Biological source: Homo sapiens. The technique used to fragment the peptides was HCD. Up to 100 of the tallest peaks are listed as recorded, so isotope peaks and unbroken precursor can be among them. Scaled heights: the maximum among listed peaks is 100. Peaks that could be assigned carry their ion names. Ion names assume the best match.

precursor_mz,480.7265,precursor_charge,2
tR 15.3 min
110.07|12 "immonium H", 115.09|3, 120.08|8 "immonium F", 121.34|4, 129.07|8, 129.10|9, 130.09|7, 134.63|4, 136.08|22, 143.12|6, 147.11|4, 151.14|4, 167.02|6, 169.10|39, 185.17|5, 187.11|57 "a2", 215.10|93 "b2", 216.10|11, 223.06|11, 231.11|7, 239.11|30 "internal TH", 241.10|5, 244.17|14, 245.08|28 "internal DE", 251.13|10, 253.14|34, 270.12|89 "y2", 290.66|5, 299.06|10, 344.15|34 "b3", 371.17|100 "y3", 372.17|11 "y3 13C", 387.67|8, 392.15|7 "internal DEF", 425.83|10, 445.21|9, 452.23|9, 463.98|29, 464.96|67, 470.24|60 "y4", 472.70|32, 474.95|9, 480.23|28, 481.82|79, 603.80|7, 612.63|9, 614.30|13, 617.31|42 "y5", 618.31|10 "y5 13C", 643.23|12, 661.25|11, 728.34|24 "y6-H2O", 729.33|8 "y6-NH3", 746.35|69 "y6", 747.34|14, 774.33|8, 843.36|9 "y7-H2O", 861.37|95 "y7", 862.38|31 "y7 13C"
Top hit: VDEFVTHN (firm, 99%)
Modifications: none; Precursor mass error: +3.7 ppm; Cleavages seen: 6 of 7; Source protein: Alcohol dehydrogenase class-3 (ADH5, P11766); Protein's organism: Homo sapiens; Neutral mass: 959.438 Da; Order taken from the database: H7-N8